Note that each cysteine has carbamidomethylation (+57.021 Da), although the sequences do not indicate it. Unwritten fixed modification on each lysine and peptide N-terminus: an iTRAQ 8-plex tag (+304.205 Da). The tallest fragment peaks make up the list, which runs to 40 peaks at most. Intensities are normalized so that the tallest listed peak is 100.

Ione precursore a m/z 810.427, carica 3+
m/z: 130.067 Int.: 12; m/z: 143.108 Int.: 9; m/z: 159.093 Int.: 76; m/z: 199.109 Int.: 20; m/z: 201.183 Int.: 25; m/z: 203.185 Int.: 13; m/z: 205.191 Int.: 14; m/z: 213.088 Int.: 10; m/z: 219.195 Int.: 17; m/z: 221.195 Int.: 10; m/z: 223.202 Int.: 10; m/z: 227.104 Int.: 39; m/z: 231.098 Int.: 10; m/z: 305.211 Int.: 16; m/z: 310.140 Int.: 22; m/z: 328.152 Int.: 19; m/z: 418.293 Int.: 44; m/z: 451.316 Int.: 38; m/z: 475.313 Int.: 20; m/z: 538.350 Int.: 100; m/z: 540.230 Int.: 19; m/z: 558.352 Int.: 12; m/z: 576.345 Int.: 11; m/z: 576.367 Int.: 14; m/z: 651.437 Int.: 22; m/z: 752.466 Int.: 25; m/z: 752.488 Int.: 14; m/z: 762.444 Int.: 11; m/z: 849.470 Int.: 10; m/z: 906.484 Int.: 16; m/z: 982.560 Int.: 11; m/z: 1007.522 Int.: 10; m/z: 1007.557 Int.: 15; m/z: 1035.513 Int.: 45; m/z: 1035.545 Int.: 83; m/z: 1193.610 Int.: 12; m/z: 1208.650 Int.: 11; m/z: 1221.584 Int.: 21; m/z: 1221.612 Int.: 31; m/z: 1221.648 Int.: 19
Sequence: LGTWSGEWPETETISK [99%]
Formula: C96[13C]14H169N25[15N]2O34
Matched intensity: 59%
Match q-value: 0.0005
Observed mass: 2428.259 Da
Order not fixed by the main ion series: P9-E10, T11-E12
Identified fragments: 538.35: y2 | 1035.55: b7 | 159.09: Imm-W | 418.29: b1 | 451.32: y1 | 1221.61: b8 | 651.44: y3 | 475.31: b2 | 305.21: tag ion | 906.48: b6 | 576.37: b3 | 752.49: y4 | 558.35: b3-H2O | 1208.65: y8 | 982.56: y6 | 762.44: b4 | 231.10: internal ET | 849.47: b5 | 213.09: internal ET-H2O

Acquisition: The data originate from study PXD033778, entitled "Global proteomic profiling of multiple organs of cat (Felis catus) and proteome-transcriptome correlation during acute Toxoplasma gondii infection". The biological source of the sample is Felis catus. Conditions of this sample: time: 7 days post-infection. For digestion, trypsin was used. Tandem mass spectra were obtained on TripleTOF 5600.